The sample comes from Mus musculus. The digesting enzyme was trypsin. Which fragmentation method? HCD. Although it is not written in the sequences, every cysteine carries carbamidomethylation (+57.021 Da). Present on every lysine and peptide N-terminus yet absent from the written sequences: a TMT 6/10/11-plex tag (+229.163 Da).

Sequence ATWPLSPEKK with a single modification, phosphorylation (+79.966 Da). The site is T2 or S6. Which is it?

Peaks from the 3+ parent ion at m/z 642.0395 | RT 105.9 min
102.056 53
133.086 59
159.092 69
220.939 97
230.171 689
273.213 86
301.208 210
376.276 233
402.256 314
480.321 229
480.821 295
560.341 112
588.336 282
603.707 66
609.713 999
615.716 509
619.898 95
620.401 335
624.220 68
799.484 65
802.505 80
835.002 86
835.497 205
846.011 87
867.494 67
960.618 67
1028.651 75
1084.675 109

S6 fits b2+ at 402.256 and b3+ at 588.336; the alternative, T2, fails to. S6 is the site: ATWPLS[Phospho]PEKK.

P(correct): 0.99
Matched peaks:
m/z 102.056: imm. E
m/z 159.092: imm. W
m/z 230.171: cleaved tag
m/z 273.213: a1+
m/z 301.208: b1+
m/z 376.276: y1+
m/z 402.256: b2+
m/z 480.321: y4++
m/z 560.341: a3+
m/z 588.336: b3+
m/z 619.898: y7-H3PO4++
m/z 867.494: b6-H3PO4+
m/z 1028.651: y5-H3PO4+